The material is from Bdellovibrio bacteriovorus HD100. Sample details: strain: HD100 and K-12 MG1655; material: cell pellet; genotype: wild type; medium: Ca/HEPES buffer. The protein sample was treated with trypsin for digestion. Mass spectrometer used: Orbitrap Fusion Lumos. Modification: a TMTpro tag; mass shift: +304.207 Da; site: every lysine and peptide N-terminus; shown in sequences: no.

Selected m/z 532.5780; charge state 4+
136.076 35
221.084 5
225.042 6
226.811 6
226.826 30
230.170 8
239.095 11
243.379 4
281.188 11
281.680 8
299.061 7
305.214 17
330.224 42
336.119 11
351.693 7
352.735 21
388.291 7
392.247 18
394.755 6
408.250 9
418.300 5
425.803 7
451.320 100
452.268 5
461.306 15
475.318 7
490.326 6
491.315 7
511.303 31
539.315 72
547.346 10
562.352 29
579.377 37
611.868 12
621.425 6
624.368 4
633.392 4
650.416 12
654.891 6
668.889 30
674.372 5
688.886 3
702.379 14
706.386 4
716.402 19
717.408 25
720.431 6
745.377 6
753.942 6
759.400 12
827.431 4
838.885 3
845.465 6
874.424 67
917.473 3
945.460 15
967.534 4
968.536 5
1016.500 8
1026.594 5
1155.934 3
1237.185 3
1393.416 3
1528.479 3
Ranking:
* IKENENVAAVK	confident, 99%
Modifications: only the fixed ones; Intensity explained: 22%; Bonds covered: 8 of 10; Protein: Cell division protein FtsX (ftsX, Q6MRC2); Protein positions: 21-31; Observed mass: 2126.283 Da; Order taken from the database: V7-A8, A9-V10
Ions assigned:
- y1, 451.320
- y3, 621.425
- b1, 418.300
- b2++, 425.803
- b3++, 490.326
- b4++, 547.346
- b5++, 611.868
- b6++, 668.889
- b8++, 753.942
- whole tag, 305.214
Likely interfering peptide: SFYGDAAQK (3+), giving b2 539.315, y2 579.377, y3 650.416, b3 702.379, b4 759.400, b5 874.424, b6 945.460, b7 1016.500